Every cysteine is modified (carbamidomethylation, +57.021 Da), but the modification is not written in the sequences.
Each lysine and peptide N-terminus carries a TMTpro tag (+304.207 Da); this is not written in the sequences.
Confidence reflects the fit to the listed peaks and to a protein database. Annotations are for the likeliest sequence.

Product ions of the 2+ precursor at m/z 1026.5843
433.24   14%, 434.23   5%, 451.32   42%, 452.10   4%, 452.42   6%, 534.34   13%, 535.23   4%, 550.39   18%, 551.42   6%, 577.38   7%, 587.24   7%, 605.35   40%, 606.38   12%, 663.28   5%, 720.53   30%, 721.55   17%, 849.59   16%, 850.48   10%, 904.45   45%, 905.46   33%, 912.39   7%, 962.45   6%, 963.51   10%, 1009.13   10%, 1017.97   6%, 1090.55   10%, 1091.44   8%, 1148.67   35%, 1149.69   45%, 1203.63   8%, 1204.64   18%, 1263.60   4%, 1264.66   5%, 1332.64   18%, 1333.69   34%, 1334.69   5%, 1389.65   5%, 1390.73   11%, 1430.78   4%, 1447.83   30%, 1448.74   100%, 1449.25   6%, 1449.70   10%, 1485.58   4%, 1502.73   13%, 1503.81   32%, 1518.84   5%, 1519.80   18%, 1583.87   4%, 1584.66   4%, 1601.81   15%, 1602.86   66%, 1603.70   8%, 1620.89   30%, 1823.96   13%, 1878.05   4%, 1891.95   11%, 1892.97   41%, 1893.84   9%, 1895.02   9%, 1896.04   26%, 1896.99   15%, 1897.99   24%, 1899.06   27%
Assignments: y1 +K (451.32), y2 +V (550.39), y4 +GL (720.53), y5 +E (849.59), y7 +WL (1148.67), y8 +D (1263.60), y10 +PS (1447.83), y11 +A (1518.84), b1 +Q (433.24), b2 +T (534.34), b3 +A (605.35), b6 +PSD (904.45), b7 +W (1090.55), b8 +L (1203.63), b9 +E (1332.64), b10 +G (1389.65), b11 +L (1502.73), b12 +V (1601.81), y9-NH3 (1333.69), y10-NH3 (1430.78), y12-NH3 (1602.86), b3-H2O (587.24), b12-H2O (1583.87), a3 (577.38), b2 M+1 (535.23), y2 M+1 (551.42), b3 M+1 (606.38), y4 M+1 (721.55), y5 M+1 (850.48), b6 M+1 (905.46), b7 M+1 (1091.44), y9-NH3 M+1 (1334.69), y12-NH3 M+1 (1603.70)
Best match: QTAPSDWLEGLVK (very strong)
Theoretical neutral mass: 2051.1548 Da | Matched intensity: 53% | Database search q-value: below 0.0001 | Neutral mass: 2051.154 Da

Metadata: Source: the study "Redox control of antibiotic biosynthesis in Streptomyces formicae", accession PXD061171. The biological source of the sample is Streptomyces formicae. Sample details: material: whole-cell biomass; medium: SFM agar; time: 5 days growth. Peptides were produced with trypsin as the protease. Fragmentation: CID; instrument: Orbitrap Eclipse. Low-resolution MS/MS; allow 0.5 m/z on fragment masses.